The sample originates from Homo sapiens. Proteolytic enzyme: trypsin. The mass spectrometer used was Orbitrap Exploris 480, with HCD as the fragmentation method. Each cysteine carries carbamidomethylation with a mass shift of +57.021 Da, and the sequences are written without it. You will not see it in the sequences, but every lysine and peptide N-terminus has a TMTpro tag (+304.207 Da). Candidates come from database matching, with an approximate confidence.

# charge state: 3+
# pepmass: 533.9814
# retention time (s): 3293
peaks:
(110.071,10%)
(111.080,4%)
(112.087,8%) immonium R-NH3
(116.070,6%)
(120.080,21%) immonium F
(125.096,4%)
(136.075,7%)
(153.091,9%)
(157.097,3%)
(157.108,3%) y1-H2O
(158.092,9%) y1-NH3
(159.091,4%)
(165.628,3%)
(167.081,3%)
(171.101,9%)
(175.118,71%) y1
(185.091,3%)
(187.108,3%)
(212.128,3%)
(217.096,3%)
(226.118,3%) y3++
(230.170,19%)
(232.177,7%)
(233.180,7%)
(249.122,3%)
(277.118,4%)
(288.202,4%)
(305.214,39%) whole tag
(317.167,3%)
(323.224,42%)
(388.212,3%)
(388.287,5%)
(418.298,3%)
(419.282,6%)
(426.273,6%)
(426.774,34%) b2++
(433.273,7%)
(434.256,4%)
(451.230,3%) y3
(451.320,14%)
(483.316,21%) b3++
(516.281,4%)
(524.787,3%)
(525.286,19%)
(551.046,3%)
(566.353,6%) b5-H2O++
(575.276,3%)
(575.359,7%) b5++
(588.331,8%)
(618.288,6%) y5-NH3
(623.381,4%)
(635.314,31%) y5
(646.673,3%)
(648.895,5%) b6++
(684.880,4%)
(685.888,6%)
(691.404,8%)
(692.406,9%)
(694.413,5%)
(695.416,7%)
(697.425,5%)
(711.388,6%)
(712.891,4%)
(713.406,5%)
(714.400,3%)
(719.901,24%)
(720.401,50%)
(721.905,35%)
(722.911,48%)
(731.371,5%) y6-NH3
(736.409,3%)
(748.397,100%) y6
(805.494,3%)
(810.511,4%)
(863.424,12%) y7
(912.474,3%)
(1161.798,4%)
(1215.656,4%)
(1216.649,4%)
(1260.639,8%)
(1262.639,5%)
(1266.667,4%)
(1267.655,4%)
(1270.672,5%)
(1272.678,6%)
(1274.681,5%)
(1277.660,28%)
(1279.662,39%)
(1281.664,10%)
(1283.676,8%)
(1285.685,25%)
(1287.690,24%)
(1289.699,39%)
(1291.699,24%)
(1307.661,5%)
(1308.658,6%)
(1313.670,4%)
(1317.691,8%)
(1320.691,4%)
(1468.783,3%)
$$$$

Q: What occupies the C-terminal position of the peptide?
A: That is arginine (R).

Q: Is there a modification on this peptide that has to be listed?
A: Nope.

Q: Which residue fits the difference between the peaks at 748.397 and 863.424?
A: The difference is 115.027, which corresponds to aspartate (D), residue mass 115.027.

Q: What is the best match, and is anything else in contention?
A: KDIPSFER
Chance of being right: 98%

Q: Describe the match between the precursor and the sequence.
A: The expected m/z is 533.9832, making the error -3.3 ppm.

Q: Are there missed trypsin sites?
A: Yes; the enzyme missed 1, after K1.

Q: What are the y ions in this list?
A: y1, y3, y5, y6 and y7.